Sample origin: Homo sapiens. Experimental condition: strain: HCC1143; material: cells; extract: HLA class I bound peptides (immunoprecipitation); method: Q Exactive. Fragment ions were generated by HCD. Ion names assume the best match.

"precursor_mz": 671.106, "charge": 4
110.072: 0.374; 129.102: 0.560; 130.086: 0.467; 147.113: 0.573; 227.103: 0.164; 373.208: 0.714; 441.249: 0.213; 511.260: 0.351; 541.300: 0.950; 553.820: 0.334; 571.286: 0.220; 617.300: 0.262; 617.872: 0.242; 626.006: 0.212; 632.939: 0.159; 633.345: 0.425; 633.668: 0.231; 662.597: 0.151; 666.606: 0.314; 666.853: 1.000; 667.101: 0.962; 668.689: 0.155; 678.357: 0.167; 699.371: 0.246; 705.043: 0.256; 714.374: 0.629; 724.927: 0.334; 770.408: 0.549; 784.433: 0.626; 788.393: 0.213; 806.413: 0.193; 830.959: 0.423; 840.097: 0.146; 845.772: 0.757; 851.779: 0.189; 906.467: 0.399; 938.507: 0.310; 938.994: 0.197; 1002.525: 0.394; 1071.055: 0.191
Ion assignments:
- immonium H, 110.072
- y1-H2O, 129.102
- y1-NH3, 130.086
- y1, 147.113
- PE internal, 227.103
- y3, 373.208
- b8^2+, 441.249
- y9^2+, 511.260
- y5, 541.300
- b10^2+, 553.820
- y11^2+, 617.300
- b11^2+, 617.872
- b17^3+, 626.006
- parent-H2O^4+, 666.606
- parent-NH3^4+, 666.853
- parent-NH3^4+ isotope, 667.101
- b18^3+, 668.689
- y6, 678.357
- b19^3+, 714.374
- b13^2+, 724.927
- b21^3+, 770.408
- b7, 784.433
- y14^2+, 788.393
- y7, 806.413
- b15^2+, 830.959
- b23^3+, 845.772
- b17^2+, 938.507
- b18^2+, 1002.525
- b19^2+, 1071.055
Best hit: ESSRPVKPPKKDVPDSQQHPAPEK (prob. 0.90)
PTMs: none
Monoisotopic mass: 2680.3933 Da
Share of listed intensity explained: 83%
Bonds covered: 11 of 23
Protein: Bromodomain-containing protein 4 (BRD4, O60885)
Neutral mass: 2680.395 Da
Order not fixed by the main ion series: E1-K7, P9-K10, D12-V13, P14-D15, S16-Q17, P20-A21, P22-E23